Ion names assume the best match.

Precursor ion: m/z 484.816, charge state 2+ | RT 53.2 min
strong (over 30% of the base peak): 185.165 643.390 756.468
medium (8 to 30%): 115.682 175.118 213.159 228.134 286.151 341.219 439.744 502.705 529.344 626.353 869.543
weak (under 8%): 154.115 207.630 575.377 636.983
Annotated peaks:
| m/z | ion |
|---|---|
| 175.12 | y1+ +R |
| 529.34 | y4+ +LLQ |
| 643.39 | y5+ +N |
| 756.47 | y6+ +L |
| 869.54 | y7+ +I |
| 213.16 | b2+ +VI |
| 286.15 | y2-NH3+ |
| 626.35 | y5-NH3+ |
| 185.17 | a2+ |
| 228.13 | internal-LN |
| 341.22 | internal-ILN |
Interpretation: VILNLLQR 0.55 / VILNLIQR 0.45
Leucine and isoleucine cannot be told apart here.
Observed mass: 967.617 Da

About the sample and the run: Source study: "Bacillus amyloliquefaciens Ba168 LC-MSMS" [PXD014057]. This one is from Bacillus amyloliquefaciens. Culture supernatant proteins precipitated with ammonium sulfate, FASP digestion with trypsin, C18 desalting; nanoLC-MS/MS on C18 (60 min gradient) with Q Exactive, positive mode, data-dependent top10 HCD. The sample: strain: Ba168 (CGMCC 6462); material: culture supernatant proteins; medium: inorganic nitrogen medium (glucose, ammonium sulfate); time: 72 h; extract: ammonium sulfate precipitate, tryptic digest. The digesting enzyme was trypsin. Acquisition was done on Q Exactive.